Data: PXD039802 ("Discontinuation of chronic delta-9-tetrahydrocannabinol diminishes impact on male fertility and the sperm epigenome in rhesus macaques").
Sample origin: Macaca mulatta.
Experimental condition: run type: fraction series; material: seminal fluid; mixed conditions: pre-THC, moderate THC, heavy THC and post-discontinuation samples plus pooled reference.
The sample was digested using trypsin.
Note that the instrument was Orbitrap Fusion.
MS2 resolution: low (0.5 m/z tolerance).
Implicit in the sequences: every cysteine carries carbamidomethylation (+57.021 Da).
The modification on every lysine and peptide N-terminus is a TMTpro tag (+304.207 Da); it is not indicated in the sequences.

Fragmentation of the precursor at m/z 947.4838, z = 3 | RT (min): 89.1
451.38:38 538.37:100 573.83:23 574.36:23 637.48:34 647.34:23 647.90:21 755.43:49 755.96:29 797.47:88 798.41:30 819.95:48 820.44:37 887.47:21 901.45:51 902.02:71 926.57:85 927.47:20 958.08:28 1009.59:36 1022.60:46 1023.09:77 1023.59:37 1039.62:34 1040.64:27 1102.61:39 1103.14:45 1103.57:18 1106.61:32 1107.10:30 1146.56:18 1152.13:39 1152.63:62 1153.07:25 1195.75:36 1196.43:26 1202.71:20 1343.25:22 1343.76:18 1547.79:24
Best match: LVNSQYHFTDEYLECVSK
Certainty: 99%
Formula: C115[13C]14H196N26[15N]4O39S; Error: -1.8 ppm; Bonds covered: 11 of 17; Protein: Glypican-4 (GPC4, G7NRL5); Location: 175-192; Protein's organism: Macaca mulatta; Residues the ladder does not order: L1-Y6, T9-D10
Labelled peaks: {"451.38": "y1 +K", "538.37": "y2 +S", "637.48": "y3 +V", "797.47": "y4 +C", "926.57": "y5 +E", "1039.62": "y6 +L", "1202.71": "y7 +Y", "1547.79": "y10 +TDE", "1009.59": "b6", "1146.56": "b7 +H", "573.83": "b7²⁺", "647.34": "b8²⁺ +F", "755.43": "b10²⁺ +TD", "819.95": "b11²⁺ +E", "901.45": "b12²⁺ +Y", "958.08": "b13²⁺ +L", "1022.60": "b14²⁺ +E", "1102.61": "b15²⁺ +C", "1152.13": "b16²⁺ +V", "1195.75": "b17²⁺ +S", "798.41": "y4 M+1", "927.47": "y5 M+1", "1040.64": "y6 M+1"}